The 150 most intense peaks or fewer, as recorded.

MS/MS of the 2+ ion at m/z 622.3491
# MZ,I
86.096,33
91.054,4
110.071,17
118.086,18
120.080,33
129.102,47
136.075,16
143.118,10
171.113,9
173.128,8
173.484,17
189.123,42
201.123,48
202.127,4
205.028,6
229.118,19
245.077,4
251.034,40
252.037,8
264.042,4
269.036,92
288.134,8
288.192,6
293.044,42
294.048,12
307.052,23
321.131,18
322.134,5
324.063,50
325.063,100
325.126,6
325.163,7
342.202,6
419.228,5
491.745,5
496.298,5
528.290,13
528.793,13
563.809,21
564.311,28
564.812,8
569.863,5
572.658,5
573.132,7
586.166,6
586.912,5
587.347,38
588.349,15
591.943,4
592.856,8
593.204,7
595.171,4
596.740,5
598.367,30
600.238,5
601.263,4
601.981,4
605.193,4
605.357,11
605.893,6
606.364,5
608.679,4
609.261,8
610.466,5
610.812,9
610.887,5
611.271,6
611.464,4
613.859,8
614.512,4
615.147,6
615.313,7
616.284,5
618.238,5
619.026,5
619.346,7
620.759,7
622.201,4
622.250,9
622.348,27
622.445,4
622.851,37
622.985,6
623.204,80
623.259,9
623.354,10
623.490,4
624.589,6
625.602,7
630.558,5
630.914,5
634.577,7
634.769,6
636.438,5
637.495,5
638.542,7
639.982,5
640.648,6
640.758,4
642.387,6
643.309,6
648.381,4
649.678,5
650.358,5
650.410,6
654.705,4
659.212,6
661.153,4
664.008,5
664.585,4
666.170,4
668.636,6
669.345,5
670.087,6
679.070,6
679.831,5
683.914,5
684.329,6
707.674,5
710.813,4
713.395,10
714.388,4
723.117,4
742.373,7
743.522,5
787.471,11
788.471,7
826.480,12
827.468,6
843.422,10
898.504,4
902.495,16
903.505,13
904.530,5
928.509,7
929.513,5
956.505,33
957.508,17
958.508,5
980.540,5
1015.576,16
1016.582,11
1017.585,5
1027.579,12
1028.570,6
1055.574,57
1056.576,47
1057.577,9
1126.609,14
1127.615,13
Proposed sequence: DLLDERTLVAV
ID confidence: firm, 99%
Modified residues: none; Molecular formula: C54H94N14O19; Calculated monoisotopic mass: 1242.6820 Da; Precursor neutral mass: 1242.684 Da; Order not shown by the fragments: D1-L2, E5-R6
What each peak is: b9 = 1055.574; a2 = 201.123; b9 13C = 1056.576; y2 = 189.123; precursor^2 13C = 622.851; L/I immonium = 86.096; b8 = 956.505; b10^2 13C = 564.311; precursor^2 = 622.348; b10^2 = 563.809; b2 = 229.118; y1 = 118.086; b8 13C = 957.508; y8 = 902.495; y9 = 1015.576; b10 = 1126.609; b9^2 13C = 528.793; y8 13C = 903.505; b10 13C = 1127.615; b9^2 = 528.290; a9 = 1027.579; y7 = 787.471; y9 13C = 1016.582; b7 = 843.422; b9 13C2 = 1057.577; y2-18 = 171.113; b10^2 13C2 = 564.812; y7 13C = 788.471; a8 = 928.509; b6 = 742.373; y3 = 288.192; b3 = 342.202; b8 13C2 = 958.508; y9 13C2 = 1017.585; a8 13C = 929.513; a2 13C = 202.127

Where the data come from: The sample was prepared from Homo sapiens. The sample: run type: fraction series; strain: SK-N-MC expressing HLA-A*02:01; material: cells; health: Ewing sarcoma; treatment: interferon gamma; dose: 100 IU/mL; time: 24 h; extract: HLA class I peptides (bb7.2 immunoprecipitation); fraction: 6. Note that the peptides were measured with no protease digestion. Recorded with HCD fragmentation (instrument: Orbitrap Fusion).